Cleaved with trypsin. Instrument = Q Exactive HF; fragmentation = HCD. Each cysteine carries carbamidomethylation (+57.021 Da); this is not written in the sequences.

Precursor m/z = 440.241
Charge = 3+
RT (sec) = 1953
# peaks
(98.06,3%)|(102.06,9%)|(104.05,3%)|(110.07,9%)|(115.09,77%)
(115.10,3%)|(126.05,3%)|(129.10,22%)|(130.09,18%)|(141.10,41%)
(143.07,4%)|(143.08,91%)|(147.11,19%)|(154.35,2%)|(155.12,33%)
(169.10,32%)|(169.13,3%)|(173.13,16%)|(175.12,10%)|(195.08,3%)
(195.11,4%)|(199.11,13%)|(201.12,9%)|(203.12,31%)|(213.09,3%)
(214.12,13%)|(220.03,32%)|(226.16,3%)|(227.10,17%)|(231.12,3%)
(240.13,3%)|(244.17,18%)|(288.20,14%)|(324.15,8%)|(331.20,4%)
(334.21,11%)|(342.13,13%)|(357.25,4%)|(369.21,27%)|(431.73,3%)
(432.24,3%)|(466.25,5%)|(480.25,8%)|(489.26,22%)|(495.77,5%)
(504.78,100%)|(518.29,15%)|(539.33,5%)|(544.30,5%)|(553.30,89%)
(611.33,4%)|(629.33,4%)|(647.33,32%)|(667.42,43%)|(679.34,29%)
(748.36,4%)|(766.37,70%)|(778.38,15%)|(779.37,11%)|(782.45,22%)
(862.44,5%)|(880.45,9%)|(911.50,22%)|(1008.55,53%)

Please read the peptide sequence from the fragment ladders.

With a charge of 3+, the precursor at m/z 440.241 amounts to 1317.701 Da as a neutral molecule.

The y ladder begins at 19.018 (water plus a proton) and is read from the C-terminus:
y1 147.11: +128.09 = K
y3 357.25: +210.14 = a gap consistent with L/I + P
y 667.42: +310.17 = a gap of unknown composition
y 782.45: +115.03 = D
y 911.50: +129.05 = E
y 1008.55: +97.05 = P
Going from the last y ion to the whole peptide (MH+): 310.16 = a gap of unknown composition

b series (read from the N-terminus; start 1.007, a proton):
b2 143.08: +142.07 = a gap consistent with A + A
b3 214.12: +71.04 = A

The complement of y 1008.55 lies 97.05 from b 214.12: P

These singly charged ions give only part of the sequence: [142.07 Da]APPED[310.17 Da][210.14 Da]K.

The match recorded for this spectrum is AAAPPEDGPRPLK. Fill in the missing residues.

Gap 142.07 -> AA (142.074)
Gap 310.17 -> GPR (310.175)
Gap 210.14 -> PL (210.137)
Whole peptide: calculated 1317.704 Da, measured 1317.701.

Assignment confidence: 0.98
Ion assignments:
- y(1), 147.11
- y(3), 357.25
- y(6), 667.42
- y(6)++, 334.21
- y(7), 782.45
- y(8), 911.50
- y(9), 1008.55
- y(9)++, 504.78
- y(10)++, 553.30
- y(10)+++, 369.21
- b(2), 143.08
- b(3), 214.12
- y(1)-H2O, 129.10
- y(1)-NH3, 130.09
- y(9)-H2O++, 495.77
- y(10)-H2O++, 544.30
- a(2), 115.09
- internal AP-CO, 141.10
- internal AP, 169.10
- internal PP, 195.11
- internal PE-CO, 199.11
- internal PE, 227.10
- internal AAP, 240.13
- internal PPE, 324.15
- internal PED, 342.13
- E immonium, 102.06